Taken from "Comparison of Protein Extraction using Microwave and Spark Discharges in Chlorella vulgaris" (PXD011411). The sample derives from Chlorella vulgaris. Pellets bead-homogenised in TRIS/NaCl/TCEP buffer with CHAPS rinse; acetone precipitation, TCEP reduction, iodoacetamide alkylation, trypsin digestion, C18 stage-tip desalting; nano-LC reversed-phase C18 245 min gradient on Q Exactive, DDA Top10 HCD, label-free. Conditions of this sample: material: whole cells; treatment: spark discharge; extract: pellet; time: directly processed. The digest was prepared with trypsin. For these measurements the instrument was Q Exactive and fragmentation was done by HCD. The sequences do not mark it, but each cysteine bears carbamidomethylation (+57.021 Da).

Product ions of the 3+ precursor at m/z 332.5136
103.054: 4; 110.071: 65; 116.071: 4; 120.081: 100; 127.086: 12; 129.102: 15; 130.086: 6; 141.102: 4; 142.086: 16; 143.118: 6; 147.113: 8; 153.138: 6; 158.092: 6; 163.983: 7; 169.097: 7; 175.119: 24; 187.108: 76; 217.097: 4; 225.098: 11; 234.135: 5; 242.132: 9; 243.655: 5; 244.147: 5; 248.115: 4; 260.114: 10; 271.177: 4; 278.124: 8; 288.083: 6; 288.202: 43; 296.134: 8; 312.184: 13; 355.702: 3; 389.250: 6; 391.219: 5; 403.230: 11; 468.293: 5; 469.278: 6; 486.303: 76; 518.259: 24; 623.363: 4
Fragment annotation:
- y1+, 175.119
- y2+, 288.202
- y3+, 389.250
- y4+, 486.303
- y4++, 243.655
- y5+, 623.363
- y5++, 312.184
- y6++, 355.702
- y7++, 391.219
- y1-NH3+, 158.092
- y2-NH3+, 271.177
- y4-H2O+, 468.293
- y4-NH3+, 469.278
- a2+, 187.108
- int. SH, 225.098
- int. ASH-H2O, 278.124
- int. ASH, 296.134
- imm(H), 110.071
Peptide call: DVASHPTLR
Estimated confidence: 99%
PTMs: none
Molecular formula: C42H70N14O14
Monoisotopic mass: 994.5196 Da
Mass error: -0.6 ppm
Explained intensity: 58%
Bonds covered: 7 of 8
Species: Chlorella vulgaris
Neutral mass: 994.519 Da
Order not shown by the fragments: D1-V2